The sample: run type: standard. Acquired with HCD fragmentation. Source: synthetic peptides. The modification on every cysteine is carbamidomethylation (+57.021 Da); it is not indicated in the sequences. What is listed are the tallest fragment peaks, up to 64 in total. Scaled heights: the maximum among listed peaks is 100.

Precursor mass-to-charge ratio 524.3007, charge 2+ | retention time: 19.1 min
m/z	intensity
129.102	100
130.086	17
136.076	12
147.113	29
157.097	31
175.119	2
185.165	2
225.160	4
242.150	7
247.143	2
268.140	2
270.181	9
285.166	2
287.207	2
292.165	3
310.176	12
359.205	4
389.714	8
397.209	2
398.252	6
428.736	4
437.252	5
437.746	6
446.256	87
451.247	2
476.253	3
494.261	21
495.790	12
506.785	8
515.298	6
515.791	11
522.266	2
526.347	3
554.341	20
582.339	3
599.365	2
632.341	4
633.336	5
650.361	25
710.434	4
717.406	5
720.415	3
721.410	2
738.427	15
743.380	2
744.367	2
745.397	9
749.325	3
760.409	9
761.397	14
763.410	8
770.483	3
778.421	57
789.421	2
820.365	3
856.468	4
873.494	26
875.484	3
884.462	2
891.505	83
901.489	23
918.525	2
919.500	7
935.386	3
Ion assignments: a2 129.102 | y1-NH3 130.086 | immonium Y 136.076 | y1 147.113 | b2 157.097 | internal LQ 242.150 | b3 270.181 | internal QR 285.166 | y2-H2O 292.165 | y2 310.176 | y6 2+ 389.714 | y3 397.209 | internal LQR 398.252 | y7-H2O 2+ 437.252 | y7-NH3 2+ 437.746 | y7 2+ 446.256 | b8 2+ 451.247 | y4-H2O 476.253 | y4 494.261 | y8 2+ 495.790 | prec-H2O 2+ 515.298 | prec-NH3 2+ 515.791 | a5 526.347 | b5 554.341 | y5-NH3 633.336 | y5 650.361 | a7 710.434 | b7-H2O 720.415 | b7 738.427 | y6-H2O 760.409 | y6-NH3 761.397 | y6 778.421 | y7-H2O 873.494 | b8-NH3 884.462 | y7 891.505 | b8 901.489
Shortlist: {"GVLQRPSYK": "99%"}
Mods: none; Formula: C47H78N14O13; Monoisotopic mass: 1046.5873 Da; Precursor error: -0.4 ppm; Bonds covered: 8 of 8; Residues the ladder does not order: none